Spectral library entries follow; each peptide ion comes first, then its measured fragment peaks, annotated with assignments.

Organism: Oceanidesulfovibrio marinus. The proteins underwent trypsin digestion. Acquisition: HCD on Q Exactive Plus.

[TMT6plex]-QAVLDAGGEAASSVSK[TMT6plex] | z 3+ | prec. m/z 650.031
(102.055,137) (immonium E)
(115.050,45) (internal GG)
(143.081,36) (internal AA)
(159.076,39) (internal AS)
(159.112,22) (internal SV-CO)
(186.087,25) (internal AGG)
(187.071,273) (internal DA)
(187.107,25) (internal SV)
(201.087,47) (internal EA)
(212.102,34) (internal AAS-H2O)
(216.097,18)
(220.336,18)
(220.346,20)
(229.118,57) (internal LD)
(230.113,26) (internal AAS)
(230.170,111) (intact tag)
(244.092,227) (internal DAG)
(258.108,80) (internal GEA)
(287.134,21)
(300.155,18) (internal LDA)
(315.129,120) (internal AGGE)
(316.202,23) (y(4)-H2O++)
(321.212,29)
(358.228,25) (b(1)+)
(359.718,25) (y(5)-H2O++)
(376.275,305) (y(1)+)
(378.726,86)
(386.166,30)
(414.244,149)
(419.752,21)
(429.265,59) (b(2)+)
(430.156,66)
(433.750,31)
(442.755,319)
(462.263,19)
(462.304,39)
(463.307,999) (y(2)+)
(471.266,303)
(526.781,45)
(528.334,235) (b(3)+)
(535.787,266)
(543.240,40)
(562.302,47)
(562.375,272) (y(3)+)
(571.305,109)
(573.307,23)
(606.824,25)
(617.876,63)
(618.326,29)
(641.417,166) (b(4)+)
(700.418,49)
(718.428,21) (y(5)-H2O+)
(736.439,329) (y(5)+)
(756.444,254) (b(5)+)
(789.466,32) (y(6)-H2O+)
(807.477,122) (y(6)+)
(827.482,238) (b(6)+)
(860.497,18) (y(7)-H2O+)
(878.513,47) (y(7)+)
(884.503,192) (b(7)+)
(941.525,166) (b(8)+)
(1070.569,115) (b(9)+)
(1141.608,60) (b(10)+)
(1212.636,20) (b(11)+)
Chance of being right: 0.99

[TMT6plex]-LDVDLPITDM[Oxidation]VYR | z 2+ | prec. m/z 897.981
(120.081,18)
(136.076,25) (immonium Y)
(159.091,37)
(175.119,84) (y(1)+)
(212.103,28)
(230.170,127) (intact tag)
(269.124,72)
(287.135,22)
(312.167,21)
(315.258,47) (a(1)+)
(321.155,32) (y(2)-NH3+)
(322.163,17)
(340.161,57)
(343.253,91) (b(1)+)
(376.275,88)
(411.236,17)
(439.228,24)
(447.312,79)
(456.337,25)
(458.280,169) (b(2)+)
(473.267,38)
(520.287,101) (y(4)-CH4SO+)
(555.405,28)
(557.349,39) (b(3)+)
(558.346,18)
(575.371,35)
(584.286,51) (y(4)+)
(607.326,33)
(607.826,53)
(642.843,19)
(643.345,21)
(662.403,92)
(669.398,81)
(672.376,231) (b(4)+)
(684.449,20)
(761.471,46)
(785.460,110) (b(5)+)
(798.491,37)
(844.960,31)
(857.471,18)
(865.033,37)
(865.977,999) (precursor-CH4SO++)
(881.530,19)
(889.477,21)
(908.541,38)
(945.527,97)
(946.518,87)
(975.469,20)
(976.468,20)
(995.599,27) (b(7)+)
(1009.589,19)
(1010.487,26)
(1059.582,80) (y(9)-CH4SO+)
(1123.581,40) (y(9)+)
(1174.605,16) (y(10)-CH4SO+)
(1194.668,30)
(1195.669,35)
(1211.672,52) (b(9)+)
(1273.682,28) (y(11)-CH4SO+)
(1307.749,15)
(1308.746,20)
(1358.724,17)
(1388.702,23) (y(12)-CH4SO+)
(1573.828,22)
Chance of being right: 0.99